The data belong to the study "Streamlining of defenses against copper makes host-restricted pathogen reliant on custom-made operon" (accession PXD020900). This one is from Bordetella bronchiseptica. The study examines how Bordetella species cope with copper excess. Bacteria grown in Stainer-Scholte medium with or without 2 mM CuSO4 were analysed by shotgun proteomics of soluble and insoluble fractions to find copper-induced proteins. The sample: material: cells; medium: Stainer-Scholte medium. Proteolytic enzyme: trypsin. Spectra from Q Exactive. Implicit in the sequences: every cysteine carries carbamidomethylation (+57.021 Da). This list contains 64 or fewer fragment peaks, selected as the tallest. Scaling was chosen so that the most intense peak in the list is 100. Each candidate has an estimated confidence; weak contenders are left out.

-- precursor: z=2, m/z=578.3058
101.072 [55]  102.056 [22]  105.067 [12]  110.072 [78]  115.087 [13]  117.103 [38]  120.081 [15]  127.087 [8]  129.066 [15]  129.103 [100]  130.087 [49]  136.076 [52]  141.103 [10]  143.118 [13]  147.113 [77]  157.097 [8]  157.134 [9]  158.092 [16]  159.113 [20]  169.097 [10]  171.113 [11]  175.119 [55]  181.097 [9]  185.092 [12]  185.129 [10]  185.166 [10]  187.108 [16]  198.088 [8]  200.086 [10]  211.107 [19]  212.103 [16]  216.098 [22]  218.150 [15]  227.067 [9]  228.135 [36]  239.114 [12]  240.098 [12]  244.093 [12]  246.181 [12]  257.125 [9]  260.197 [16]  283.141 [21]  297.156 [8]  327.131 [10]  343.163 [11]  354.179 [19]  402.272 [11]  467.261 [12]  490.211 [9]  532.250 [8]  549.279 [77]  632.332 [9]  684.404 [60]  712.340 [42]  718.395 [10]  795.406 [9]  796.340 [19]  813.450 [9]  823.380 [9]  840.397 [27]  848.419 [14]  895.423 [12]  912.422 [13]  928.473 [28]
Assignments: {"y1-H2O": 129.10, "y1": 147.11, "y7": 684.40, "imm(Q)": 101.07, "y1-NH3": 130.09, "b2": 228.14, "y9": 928.47, "imm(E)": 102.06, "internal-PGQ": 283.14, "b2-NH3": 211.11, "internal-PGQA": 354.18, "y2": 218.15, "internal-PGQAL": 467.26, "y4": 402.27, "b3": 343.16, "y8": 813.45, "internal-GQA": 257.13}
Interpretation: VQDEPGQALAK
Confidence: firm
Molecular formula: C49H82N14O18; Monoisotopic mass: 1154.5932 Da; Mass error: +3.4 ppm; Matched intensity: 40%; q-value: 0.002; Protein match: KR domain protein (L490_1800, A0ABR4RD11); Measured neutral mass: 1154.597 Da; Residues whose order the peaks leave open: V1-Q2, P5-Q7, A8-L9